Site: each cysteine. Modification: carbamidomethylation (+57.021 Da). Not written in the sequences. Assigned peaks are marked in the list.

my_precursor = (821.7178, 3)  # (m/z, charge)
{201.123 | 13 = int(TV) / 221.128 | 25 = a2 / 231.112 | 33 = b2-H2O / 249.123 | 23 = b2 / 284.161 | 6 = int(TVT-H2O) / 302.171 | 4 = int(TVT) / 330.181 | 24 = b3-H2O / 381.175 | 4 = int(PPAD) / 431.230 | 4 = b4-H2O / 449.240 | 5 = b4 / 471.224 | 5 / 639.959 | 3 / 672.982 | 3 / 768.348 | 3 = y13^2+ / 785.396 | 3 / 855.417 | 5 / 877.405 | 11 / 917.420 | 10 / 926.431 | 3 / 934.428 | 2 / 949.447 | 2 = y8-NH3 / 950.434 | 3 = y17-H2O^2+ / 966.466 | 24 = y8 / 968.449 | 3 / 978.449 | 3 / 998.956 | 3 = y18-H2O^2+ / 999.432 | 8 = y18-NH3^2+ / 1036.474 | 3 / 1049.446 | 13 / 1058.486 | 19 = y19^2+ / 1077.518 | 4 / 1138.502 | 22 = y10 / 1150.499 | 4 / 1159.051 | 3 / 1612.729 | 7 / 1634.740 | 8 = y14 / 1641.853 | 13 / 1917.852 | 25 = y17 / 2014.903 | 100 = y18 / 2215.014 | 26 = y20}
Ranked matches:
* FTVTPPADVFIDGDQRLNTGDY plus a sodium ion in place of a proton (+21.982 Da), site not determined, probability 0.40
Precursor neutral mass: 2462.132 Da

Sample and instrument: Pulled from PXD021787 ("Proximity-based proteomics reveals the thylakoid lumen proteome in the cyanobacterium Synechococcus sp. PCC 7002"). Species in the dataset: Synechococcus sp. and Picosynechococcus sp. PCC 7002. Sample conditions: strain: PCC 7002; material: cells; medium: A+ medium, 37 °C, continuous light; treatment: biotin-phenol 2.5 mM 30 min then H2O2 10 mM 1 min (APEX2 labelling); extract: streptavidin enrichment of biotinylated proteins, on-bead trypsin digest. Protease used: trypsin. Instrument of acquisition: Q Exactive HF-X. These are deconvoluted peaks, so an ion of higher charge, the precursor included, can appear at its 1+ m/z.